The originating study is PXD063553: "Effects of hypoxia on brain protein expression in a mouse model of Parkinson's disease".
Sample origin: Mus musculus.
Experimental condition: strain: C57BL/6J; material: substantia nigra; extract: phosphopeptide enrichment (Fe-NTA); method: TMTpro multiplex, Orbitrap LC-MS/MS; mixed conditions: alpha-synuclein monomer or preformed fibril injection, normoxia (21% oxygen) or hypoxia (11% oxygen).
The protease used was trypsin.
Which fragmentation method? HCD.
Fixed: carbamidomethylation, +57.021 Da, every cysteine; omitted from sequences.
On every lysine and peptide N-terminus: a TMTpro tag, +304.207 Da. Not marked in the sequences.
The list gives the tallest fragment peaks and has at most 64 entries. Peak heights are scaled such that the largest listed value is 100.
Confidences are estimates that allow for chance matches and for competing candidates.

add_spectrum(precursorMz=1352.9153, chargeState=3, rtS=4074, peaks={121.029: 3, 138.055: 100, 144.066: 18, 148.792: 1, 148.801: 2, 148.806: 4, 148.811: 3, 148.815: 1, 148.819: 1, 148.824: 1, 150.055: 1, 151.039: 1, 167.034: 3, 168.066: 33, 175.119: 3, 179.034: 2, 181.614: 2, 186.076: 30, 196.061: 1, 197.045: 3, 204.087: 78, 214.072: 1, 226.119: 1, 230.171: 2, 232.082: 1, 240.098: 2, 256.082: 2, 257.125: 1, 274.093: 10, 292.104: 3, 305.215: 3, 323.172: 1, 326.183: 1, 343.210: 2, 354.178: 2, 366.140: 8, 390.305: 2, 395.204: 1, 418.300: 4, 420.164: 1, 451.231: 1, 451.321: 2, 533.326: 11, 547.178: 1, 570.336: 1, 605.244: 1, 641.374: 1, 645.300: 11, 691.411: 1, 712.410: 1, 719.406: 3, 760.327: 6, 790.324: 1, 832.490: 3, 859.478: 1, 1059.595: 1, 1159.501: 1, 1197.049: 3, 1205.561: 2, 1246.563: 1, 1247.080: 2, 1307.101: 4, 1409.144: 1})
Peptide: unidentified